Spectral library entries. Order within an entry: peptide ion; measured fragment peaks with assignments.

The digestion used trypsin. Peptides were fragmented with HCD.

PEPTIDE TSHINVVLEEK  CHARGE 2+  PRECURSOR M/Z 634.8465
[147.113, 36] <y(1)>
[161.092, 5] <a(2)>
[200.102, 11]
[214.118, 7] <NV internal>
[223.156, 28] <HI-CO internal>
[225.098, 12] <SH internal>
[228.134, 6] <IN internal>
[240.134, 11]
[243.134, 12] <LE internal>
[251.150, 21] <HI internal>
[258.144, 56] <y(2)-H2O>
[276.155, 49] <y(2)>
[290.124, 17]
[308.135, 51] <b(3)-H2O>
[313.187, 16] <NVV internal>
[326.145, 100] <b(3)>
[327.202, 12] <INV internal>
[387.186, 28] <y(3)-H2O>
[405.197, 13] <y(3)>
[411.235, 11] <a(4)>
[426.272, 14] <INVV internal>
[439.229, 25] <b(4)>
[464.262, 11] <HINV internal>
[518.281, 34] <y(4)>
[540.806, 61] <y(9)^2+>
[553.273, 20] <b(5)>
[555.310, 6]
[563.329, 10]
[584.323, 18] <y(10)^2+>
[617.351, 33] <y(5)>
[652.342, 38] <b(6)>
[676.412, 12]
[716.416, 23] <y(6)>
[751.406, 29] <b(7)>
[813.436, 6] <y(7)-NH3>
[830.460, 87] <y(7)>
[864.493, 11] <b(8)>
[943.546, 60] <y(8)>
[993.529, 13] <b(9)>
[1080.592, 12] <y(9)>
Certainty: 99%